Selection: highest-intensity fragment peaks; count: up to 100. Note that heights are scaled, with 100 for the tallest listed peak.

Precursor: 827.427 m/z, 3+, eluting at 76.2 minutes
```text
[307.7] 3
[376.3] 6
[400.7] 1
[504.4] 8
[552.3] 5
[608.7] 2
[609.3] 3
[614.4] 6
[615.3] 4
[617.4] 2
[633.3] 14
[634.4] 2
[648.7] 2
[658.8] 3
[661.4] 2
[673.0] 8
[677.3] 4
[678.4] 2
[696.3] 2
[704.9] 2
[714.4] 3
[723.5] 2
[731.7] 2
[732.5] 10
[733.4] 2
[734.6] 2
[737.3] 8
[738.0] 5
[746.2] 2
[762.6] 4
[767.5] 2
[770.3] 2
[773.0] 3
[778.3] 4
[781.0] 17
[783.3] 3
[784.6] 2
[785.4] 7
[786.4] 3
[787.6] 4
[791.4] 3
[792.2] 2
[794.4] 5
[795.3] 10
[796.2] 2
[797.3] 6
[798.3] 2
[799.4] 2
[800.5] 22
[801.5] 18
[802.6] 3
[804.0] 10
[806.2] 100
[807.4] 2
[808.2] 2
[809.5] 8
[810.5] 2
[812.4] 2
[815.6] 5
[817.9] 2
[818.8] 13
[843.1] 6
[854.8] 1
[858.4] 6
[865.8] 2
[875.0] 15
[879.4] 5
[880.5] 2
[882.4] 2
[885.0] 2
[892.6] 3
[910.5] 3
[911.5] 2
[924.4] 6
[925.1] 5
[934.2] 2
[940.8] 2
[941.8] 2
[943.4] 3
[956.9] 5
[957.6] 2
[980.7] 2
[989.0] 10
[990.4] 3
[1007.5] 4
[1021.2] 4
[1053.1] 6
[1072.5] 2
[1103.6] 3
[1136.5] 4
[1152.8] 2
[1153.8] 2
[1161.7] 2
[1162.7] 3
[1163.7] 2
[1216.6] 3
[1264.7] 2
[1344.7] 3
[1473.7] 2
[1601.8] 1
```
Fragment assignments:
* 376.3 = y1
* 504.4 = y2
* 732.5 = y4
* 879.4 = y5
* 1007.5 = y6
* 1264.7 = y8
* 614.4 = b3
* 800.5 = b5
* 1103.6 = b8
* 552.3 = b8(2+)
* 1216.6 = b9
* 1344.7 = b10
* 673.0 = b10(2+)
* 1473.7 = b11
* 737.3 = b11(2+)
* 1601.8 = b12
* 875.0 = b13(2+)
* 989.0 = b15(2+)
* 1053.1 = b16(2+)
* 714.4 = y4-18
* 957.6 = b7-17
* 733.4 = y4+i
* 880.5 = y5+i
Peptide matches:
1. (+229.16)-RLDGESSELQEQM(+15.99)VEQK(+229.16), secure
Mods: a TMT 6/10/11-plex tag on the N-terminus, oxidation on M13 and a TMT 6/10/11-plex tag on K17
Chemical formula: C97[13C]8H176N26[15N]2O38S
Explained intensity: 26%
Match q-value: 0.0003
From protein: Myosin-14 (Myh14, Q6URW6)
Residues: 1080-1096
Order not shown by the fragments: R1-D3, G4-E5, S6-E8, V14-E15

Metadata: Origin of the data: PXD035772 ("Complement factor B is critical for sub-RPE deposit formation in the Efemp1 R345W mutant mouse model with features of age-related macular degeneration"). Organism(s): Mus musculus. The protease used was trypsin. MS/MS on Orbitrap Fusion Lumos, fragmentation by CID. Fragment tolerance: 0.5 m/z.